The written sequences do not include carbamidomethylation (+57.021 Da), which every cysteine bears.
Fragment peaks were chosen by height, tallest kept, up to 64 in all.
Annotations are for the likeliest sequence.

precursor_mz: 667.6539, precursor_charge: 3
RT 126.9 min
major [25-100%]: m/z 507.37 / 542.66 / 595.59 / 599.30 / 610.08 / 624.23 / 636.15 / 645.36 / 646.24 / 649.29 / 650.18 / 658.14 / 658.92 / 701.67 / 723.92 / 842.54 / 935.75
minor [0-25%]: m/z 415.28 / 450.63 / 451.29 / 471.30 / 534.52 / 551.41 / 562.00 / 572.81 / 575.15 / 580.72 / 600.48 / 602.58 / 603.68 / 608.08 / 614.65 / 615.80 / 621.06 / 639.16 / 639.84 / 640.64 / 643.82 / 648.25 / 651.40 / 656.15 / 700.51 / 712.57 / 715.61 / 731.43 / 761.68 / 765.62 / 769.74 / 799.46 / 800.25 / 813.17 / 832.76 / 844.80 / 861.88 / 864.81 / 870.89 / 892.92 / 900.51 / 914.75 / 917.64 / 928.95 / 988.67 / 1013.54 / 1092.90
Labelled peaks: 602.58 = y5, 731.43 = y6, 917.64 = y8, 988.67 = y9, 551.41 = y10++, 715.61 = b6, 900.51 = b8, 1013.54 = b9, 507.37 = b9++, 636.15 = b12++, 700.51 = b13++, 842.54 = b15++, 935.75 = b17++, 603.68 = y5 iso1
Candidates:
- QCANLQNAIADAEQRGEL 0.99
Mods: only the fixed ones
Cleavages seen: 8 of 17
Specificity: one end was not made by the enzyme

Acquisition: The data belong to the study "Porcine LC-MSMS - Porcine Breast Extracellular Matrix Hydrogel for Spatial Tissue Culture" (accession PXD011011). Source species: Sus scrofa domesticus. The sample: material: decellularized breast fatty tissue extracellular matrix. The protease used was trypsin. Acquisition was done on LTQ Orbitrap Elite. MS2 resolution: low (0.5 m/z tolerance).